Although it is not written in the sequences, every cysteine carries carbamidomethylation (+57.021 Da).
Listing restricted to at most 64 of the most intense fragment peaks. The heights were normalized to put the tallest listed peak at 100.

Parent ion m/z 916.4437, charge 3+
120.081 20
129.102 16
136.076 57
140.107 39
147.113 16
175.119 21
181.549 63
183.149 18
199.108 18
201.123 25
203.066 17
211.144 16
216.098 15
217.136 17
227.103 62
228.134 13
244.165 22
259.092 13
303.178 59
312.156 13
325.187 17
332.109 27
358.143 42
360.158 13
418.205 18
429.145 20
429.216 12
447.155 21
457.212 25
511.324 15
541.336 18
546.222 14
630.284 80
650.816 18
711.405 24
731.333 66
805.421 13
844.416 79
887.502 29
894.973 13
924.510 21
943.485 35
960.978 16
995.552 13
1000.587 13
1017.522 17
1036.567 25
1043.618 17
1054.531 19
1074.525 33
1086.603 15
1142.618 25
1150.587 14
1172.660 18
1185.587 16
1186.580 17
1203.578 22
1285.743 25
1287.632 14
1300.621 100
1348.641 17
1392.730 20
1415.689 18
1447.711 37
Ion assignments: {"175.12": "y1 +R", "303.18": "y2 +Q", "418.21": "y3 +D", "630.28": "y5 +PD", "731.33": "y6 +T", "844.42": "y7 +L", "943.49": "y8 +V", "1074.53": "y9 +M", "1203.58": "y10 +E", "1300.62": "y11 +P", "650.82": "y11++", "1185.59": "b11", "1348.64": "b12 +Y", "1447.71": "b13 +V", "199.11": "TP internal", "227.10": "PE internal", "358.14": "PEM internal", "360.16": "EMV internal", "457.21": "VPEM internal", "120.08": "Imm-F", "136.08": "Imm-Y"}
ID: AGMFVSK[Propionyl]FFGGYVPEMVLTPDDQR [75%]
Measured neutral mass: 2746.309 Da

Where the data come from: Species in the dataset: Escherichia coli and Homo sapiens. Sample details: strain: A549; material: cells; treatment: no fixation; dose: 1 mM labeling reagent; time: 30 min labeling; medium: Ham's F-12K with 10% FBS. Proteolytic enzyme: trypsin. Spectra were acquired by HCD fragmentation; the instrument was Orbitrap Eclipse.